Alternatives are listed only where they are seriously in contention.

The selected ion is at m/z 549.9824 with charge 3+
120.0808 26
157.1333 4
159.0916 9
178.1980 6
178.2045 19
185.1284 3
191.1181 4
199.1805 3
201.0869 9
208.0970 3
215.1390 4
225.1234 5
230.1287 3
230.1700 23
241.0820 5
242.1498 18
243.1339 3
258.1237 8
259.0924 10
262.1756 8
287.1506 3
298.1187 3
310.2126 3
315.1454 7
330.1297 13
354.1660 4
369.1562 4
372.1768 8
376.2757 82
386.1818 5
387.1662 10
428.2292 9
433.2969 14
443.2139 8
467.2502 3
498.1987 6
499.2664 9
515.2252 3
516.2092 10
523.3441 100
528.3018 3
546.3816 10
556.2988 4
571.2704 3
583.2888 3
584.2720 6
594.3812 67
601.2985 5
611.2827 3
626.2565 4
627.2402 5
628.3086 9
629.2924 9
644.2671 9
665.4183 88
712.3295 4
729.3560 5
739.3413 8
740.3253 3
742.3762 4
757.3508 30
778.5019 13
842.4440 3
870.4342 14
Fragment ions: y2 = 523.34; y4 = 665.42; y1 = 376.28; y3 = 594.38; b6 = 757.35; immonium F = 120.08; intact tag = 230.17; b2 = 242.15; b7 = 870.43; y5 = 778.50; int(AEE) = 330.13; int(WAE) = 387.17; int(EE) = 259.09; int(WAEE) = 516.21; immonium W = 159.09; b5 = 628.31; b4 = 499.27; b3 = 428.23; int(AE) = 201.09; int(AEEL) = 443.21; int(WA) = 258.12; b6-H2O = 739.34; int(EEL) = 372.18; y2++ = 262.18; int(QW) = 315.15; a6 = 729.36; int(EE-H2O) = 241.08; b2-NH3 = 225.12; int(QWA) = 386.18; int(WAE-H2O) = 369.16; int(EL-CO) = 215.14; int(EEL-H2O) = 354.17; int(IA-CO) = 157.13; int(QW-CO) = 287.15; int(QWAE) = 515.23; int(EL) = 243.13; int(IA) = 185.13; a7 = 842.44; b5-NH3 = 611.28; b6-NH3 = 740.33; int(WA-CO) = 230.13
Proposed peptide: IQWAEELIAAFK(tmt) - 99%
Chemical formula: C76[13C]4H123N16[15N]O20 | Error: +1.1 ppm | Intensity explained: 83% | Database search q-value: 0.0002 | Residues the ladder does not order: I1-Q2

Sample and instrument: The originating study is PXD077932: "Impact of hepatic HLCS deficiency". The biological material was derived from Mus musculus. Sample details: run type: fraction series; material: liver; genotype: Hlcs floxed; time: 24 h fasted; tmt mix: eGFP-injected control and iCre-injected Hlcs liver knockout; fraction: 10. Proteolytic enzyme: trypsin. Fragment spectra were generated by HCD and measured on Orbitrap Fusion Lumos.